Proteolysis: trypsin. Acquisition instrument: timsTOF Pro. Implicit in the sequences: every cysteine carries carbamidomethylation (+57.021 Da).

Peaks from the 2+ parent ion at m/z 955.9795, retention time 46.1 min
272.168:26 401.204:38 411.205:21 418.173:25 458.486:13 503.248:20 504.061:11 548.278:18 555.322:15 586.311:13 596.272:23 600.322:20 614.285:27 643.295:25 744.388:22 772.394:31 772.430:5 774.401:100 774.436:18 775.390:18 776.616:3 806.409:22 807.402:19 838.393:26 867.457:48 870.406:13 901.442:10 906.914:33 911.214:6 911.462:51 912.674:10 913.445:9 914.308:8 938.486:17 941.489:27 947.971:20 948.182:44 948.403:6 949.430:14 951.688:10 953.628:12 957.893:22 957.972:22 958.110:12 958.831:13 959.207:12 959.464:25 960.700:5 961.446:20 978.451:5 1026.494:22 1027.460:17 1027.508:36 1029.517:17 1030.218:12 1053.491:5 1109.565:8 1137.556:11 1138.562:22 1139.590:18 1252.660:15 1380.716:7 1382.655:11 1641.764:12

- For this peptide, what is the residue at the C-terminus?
  It is arginine (R).

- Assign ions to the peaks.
  - y2, 272.17
- y3, 401.20
- y6, 774.40
- y7, 911.46
- y8, 1026.49
- y9, 1139.59
- y10, 1252.66
- y11, 1380.72
- y14++, 806.41
- b7, 772.39
- b10, 1137.56
- b8-H2O, 867.46
- a10, 1109.57
- int(PYLE), 503.25

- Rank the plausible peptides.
  IWGSSQLIDHPYLEPR
Match probability: 99%

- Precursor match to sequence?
  The error is -12.7 ppm relative to the theoretical m/z of 955.9916.

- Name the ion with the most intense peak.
  The peak at m/z 774.401 belongs to y6, i.e. the last 6 residues (PYLEPR), charge 1+.

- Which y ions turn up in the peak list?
  y2, y3, y6, y7, y8, y9, y10, y11 and y14.